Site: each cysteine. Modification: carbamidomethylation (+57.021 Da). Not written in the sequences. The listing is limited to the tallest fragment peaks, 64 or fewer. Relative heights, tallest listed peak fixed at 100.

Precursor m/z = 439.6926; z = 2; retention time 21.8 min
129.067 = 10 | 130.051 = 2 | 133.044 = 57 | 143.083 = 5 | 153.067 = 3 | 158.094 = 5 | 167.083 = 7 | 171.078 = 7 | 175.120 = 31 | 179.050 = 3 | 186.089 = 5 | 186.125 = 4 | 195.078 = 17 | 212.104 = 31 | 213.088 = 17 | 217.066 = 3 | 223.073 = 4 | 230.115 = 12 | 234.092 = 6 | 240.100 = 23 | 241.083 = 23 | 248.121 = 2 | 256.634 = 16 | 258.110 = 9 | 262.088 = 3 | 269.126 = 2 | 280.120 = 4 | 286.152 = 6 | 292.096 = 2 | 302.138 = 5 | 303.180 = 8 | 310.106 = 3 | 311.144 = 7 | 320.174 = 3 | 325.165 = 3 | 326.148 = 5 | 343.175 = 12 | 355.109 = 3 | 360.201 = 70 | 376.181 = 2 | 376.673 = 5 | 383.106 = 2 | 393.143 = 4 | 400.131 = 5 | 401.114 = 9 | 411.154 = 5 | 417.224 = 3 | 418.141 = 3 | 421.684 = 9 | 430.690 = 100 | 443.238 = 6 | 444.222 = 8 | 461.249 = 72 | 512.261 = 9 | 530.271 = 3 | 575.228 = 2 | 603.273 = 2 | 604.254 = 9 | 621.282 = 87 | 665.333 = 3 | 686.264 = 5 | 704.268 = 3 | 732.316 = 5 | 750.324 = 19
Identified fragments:
175.120,y1 +R
303.180,y2 +Q
360.201,y3 +G
461.249,y4 +T
621.282,y5 +C
311.144,y5^2
750.324,y6 +E
258.110,b2 +QE
418.141,b3 +C
704.268,b6 +TGQ
158.094,y1-NH3
286.152,y2-NH3
343.175,y3-NH3
443.238,y4-H2O
444.222,y4-NH3
603.273,y5-H2O
604.254,y5-NH3
302.138,y5-H2O^2
732.316,y6-H2O
240.100,b2-H2O
241.083,b2-NH3
400.131,b3-H2O
401.114,b3-NH3
686.264,b6-H2O
230.115,a2
430.690,precursor-H2O^2
186.089,internal GQ
234.092,internal CT-CO
262.088,internal CT
133.044,imm C(cam)
First choice: QECTGQR
Chance of being right: 99%
Lower-ranked matches: none
Mods: only the fixed ones; Calculated monoisotopic mass: 877.3712 Da; Mass error: -0.6 ppm; Intensity explained: 75%; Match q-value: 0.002; Observed mass: 877.371 Da; Specificity: one end was not made by the enzyme; Stretches of unproven order: none

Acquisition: Protein cleavage by trypsin. MS2 spectra: HCD, acquired on Orbitrap Exploris 480.